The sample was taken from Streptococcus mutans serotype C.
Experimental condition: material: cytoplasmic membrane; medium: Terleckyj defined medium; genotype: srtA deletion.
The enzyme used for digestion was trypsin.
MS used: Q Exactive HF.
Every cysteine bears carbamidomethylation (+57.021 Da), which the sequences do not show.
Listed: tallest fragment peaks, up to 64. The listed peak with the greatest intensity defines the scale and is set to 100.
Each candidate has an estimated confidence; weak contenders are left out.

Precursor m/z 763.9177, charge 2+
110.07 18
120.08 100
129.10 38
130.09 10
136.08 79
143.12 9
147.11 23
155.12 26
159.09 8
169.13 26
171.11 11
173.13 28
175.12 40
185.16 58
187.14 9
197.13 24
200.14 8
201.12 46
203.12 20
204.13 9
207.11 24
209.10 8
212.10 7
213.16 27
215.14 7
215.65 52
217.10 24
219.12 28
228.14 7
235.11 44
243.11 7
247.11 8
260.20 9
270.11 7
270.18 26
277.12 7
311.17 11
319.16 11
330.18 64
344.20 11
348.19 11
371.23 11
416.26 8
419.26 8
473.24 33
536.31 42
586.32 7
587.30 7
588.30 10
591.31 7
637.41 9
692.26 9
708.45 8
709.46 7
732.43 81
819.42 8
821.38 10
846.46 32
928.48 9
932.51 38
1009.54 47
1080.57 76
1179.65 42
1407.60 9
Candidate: FSIVAYNPVFEIK
Chance of being right: 99%
Explained intensity: 70%
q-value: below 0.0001
Taxon: Streptococcus mutans
Measured neutral mass: 1525.821 Da
Stretches of unproven order: F1-S2, P8-V9, F10-E11
Marked peaks:
120.08: imm. F
129.10: y1-H2O
130.09: y1-NH3
136.08: imm. Y
143.12: internal-VA-CO
147.11: y1
169.13: internal-PV-CO
171.11: internal-VA
173.13: internal-SI-CO
185.16: internal-IV-CO
197.13: internal-PV
201.12: internal-SI
207.11: a2
212.10: internal-NP
213.16: internal-IV
217.10: b2-H2O
235.11: b2
260.20: y2
277.12: internal-FE
311.17: internal-NPV
330.18: b3-H2O
344.20: internal-PVF
348.19: b3
371.23: y3-H2O
473.24: internal-PVFE
536.31: y4
586.32: internal-PVFEI
732.43: y6
846.46: y7
1009.54: y8
1080.57: y9
1179.65: y10